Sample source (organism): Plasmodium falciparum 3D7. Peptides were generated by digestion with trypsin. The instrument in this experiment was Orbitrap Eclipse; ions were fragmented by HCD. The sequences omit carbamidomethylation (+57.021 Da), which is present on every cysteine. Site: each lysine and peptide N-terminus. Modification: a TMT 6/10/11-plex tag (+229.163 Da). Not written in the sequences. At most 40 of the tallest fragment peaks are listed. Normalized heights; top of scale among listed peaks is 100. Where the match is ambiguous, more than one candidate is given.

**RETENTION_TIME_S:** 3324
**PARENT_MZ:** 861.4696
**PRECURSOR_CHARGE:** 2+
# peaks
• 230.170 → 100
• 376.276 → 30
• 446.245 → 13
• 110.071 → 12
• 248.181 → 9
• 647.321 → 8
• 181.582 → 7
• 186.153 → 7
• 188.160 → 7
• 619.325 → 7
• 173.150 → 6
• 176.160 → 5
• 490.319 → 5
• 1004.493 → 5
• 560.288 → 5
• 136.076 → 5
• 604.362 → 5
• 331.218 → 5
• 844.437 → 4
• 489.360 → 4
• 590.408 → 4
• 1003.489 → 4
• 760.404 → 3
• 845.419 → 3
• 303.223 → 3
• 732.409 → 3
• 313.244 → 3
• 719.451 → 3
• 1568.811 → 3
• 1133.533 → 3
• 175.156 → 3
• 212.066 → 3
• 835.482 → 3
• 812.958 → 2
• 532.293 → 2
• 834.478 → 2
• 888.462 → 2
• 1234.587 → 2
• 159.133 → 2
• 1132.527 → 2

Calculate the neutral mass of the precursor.
Neutral mass = 2 × (m/z − 1.00728) = 1720.925 Da.

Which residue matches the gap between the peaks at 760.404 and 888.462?
Peak-to-peak difference 128.058; matches glutamine (Q), residue mass 128.059.

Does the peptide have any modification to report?
No.

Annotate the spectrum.
m/z 230.170: whole tag
m/z 303.223: a1
m/z 331.218: b1
m/z 376.276: y1
m/z 446.245: b2
m/z 489.360: y2
m/z 532.293: a3
m/z 560.288: b3
m/z 590.408: y3
m/z 619.325: a4
m/z 647.321: b4
m/z 719.451: y4
m/z 732.409: a5
m/z 760.404: b5
m/z 834.478: y5
m/z 888.462: b6
m/z 1003.489: b7
m/z 1132.527: b8
m/z 1133.533: b8 isotope

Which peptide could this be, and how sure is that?
TDNSIQDETLK, near certain

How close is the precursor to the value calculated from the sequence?
A theoretical m/z of 861.4697 puts the error at -0.1 ppm.

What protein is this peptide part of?
Proliferation-associated protein 2g4, putative (PF3D7_1428300, Q8ILI2), residues 341 to 351.

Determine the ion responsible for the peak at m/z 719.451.
The signal at m/z 719.451 is annotated y4: the last 4 residues (ETLK), charge 1+.